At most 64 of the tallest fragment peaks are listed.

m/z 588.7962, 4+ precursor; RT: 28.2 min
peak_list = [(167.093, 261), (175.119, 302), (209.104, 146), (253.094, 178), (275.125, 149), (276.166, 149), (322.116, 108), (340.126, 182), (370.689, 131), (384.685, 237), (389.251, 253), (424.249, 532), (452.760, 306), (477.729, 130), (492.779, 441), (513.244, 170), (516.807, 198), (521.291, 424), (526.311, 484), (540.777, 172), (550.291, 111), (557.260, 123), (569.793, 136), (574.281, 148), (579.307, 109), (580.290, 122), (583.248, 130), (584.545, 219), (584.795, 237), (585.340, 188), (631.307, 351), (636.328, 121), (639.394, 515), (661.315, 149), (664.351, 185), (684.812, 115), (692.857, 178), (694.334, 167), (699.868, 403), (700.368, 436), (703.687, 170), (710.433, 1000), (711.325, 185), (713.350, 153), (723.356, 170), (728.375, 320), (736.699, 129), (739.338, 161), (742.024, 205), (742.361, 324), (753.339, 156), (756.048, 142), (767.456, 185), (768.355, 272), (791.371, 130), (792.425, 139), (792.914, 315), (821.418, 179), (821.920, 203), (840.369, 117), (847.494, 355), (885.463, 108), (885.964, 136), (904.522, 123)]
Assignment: KSGVSDH(+57.02)WALDDHHALHLTR, probability 0.25; or K(+57.02)SGVSDHWALDDHHALHLTR, probability 0.20; or (+57.02)-KSGVSDHWALDDHHALHLTR, probability 0.15; or KSGVSD(+57.02)HWALDDHHALHLTR, probability 0.10
The site of the modification is ambiguous.
Measured neutral mass: 2351.156 Da
Assigned peaks for the leading candidate: 175.119 = y1, 276.166 = y2, 389.251 = y3, 526.311 = y4, 639.394 = y5, 710.433 = y6, 847.494 = y7, 424.249 = y7++, 492.779 = y8++, 550.291 = y9++, 664.351 = y11++, 699.868 = y12++, 792.914 = y13++, 742.024 = y19+++, 574.281 = b6, 768.355 = b7, 384.685 = b7++, 477.729 = b8++, 513.244 = b9++, 569.793 = b10++, 684.812 = b12++, 753.339 = b13++, 557.260 = b6-NH3, 584.545 = precursor-NH3++++, 209.104 = int. HA, 253.094 = int. DH, 275.125 = int. HH, 584.795 = precursor-NH3++++ iso1, 700.368 = y12++ iso1, 742.361 = y19+++ iso1

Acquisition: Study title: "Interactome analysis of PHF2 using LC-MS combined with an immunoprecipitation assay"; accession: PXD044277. This one is from Homo sapiens. Experimental condition: strain: HepG2; material: cells; genotype: overexpression of Flag/SBP-tagged PHF2; extract: streptavidin affinity pull-down; treatment: bait: Flag/SBP-PHF2. The enzyme used for digestion was trypsin. Acquisition details: instrument Q Exactive, fragmentation HCD.